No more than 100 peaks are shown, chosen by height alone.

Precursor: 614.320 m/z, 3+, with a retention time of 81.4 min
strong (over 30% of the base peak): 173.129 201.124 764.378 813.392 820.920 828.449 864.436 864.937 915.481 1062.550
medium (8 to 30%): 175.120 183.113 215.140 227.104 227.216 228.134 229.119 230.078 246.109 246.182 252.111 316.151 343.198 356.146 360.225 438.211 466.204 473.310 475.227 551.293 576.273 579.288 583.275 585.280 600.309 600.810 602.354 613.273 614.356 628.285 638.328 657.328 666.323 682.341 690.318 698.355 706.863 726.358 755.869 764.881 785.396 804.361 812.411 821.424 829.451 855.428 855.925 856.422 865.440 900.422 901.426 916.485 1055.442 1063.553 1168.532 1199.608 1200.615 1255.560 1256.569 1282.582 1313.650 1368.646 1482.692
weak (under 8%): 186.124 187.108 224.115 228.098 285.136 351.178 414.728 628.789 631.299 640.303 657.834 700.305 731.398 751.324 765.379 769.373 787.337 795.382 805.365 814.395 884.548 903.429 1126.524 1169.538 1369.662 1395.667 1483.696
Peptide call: ISLDVNHFSPEELNVK (99%)
PTMs: none
Monoisotopic mass: 1839.9367 Da
Cleavages seen: 14 of 15
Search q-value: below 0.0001
Protein match: Heat shock protein beta-1 (hspb1, A4VAK4)
Protein positions: 104-119
Organism: Danio rerio
Order not fixed by the main ion series: V15-K16
Marked peaks:
173.129,a2
183.113,b2-H2O
201.124,b2
224.115,NH-CO internal
227.104,PE internal
228.134,LN internal
229.119,LD internal
246.182,y2
252.111,NH internal
285.136,HF internal
316.151,SLD internal
343.198,y3-NH3
351.178,VNH internal
356.146,PEE internal
360.225,y3
414.728,y7 2+
466.204,DVNH internal
473.310,y4
583.275,PEELN internal
600.309,y10 2+
600.810,y10 2+ isotope
602.354,y5
657.328,y11 2+
657.834,y11 2+ isotope
682.341,PEELNV internal
698.355,y12-NH3 2+
706.863,y12 2+
731.398,y6
755.869,y13-NH3 2+
764.378,y13 2+
764.881,y13 2+ isotope
765.379,y13 2+ 2nd isotope
812.411,y14-NH3 2+
820.920,y14 2+
821.424,y14 2+ isotope
828.449,y7
829.451,y7 isotope
855.428,y15-H2O 2+
855.925,y15-NH3 2+
856.422,y15-NH3 2+ isotope
864.436,y15 2+
864.937,y15 2+ isotope
865.440,y15 2+ 2nd isotope
915.481,y8
916.485,y8 isotope
1062.550,y9
1063.553,y9 isotope
1199.608,y10
1200.615,y10 isotope
1313.650,y11
1368.646,b12

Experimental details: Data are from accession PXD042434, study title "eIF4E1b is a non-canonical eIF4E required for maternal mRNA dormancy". Sample species: Danio rerio. Protease used: trypsin. The fragments were produced by HCD.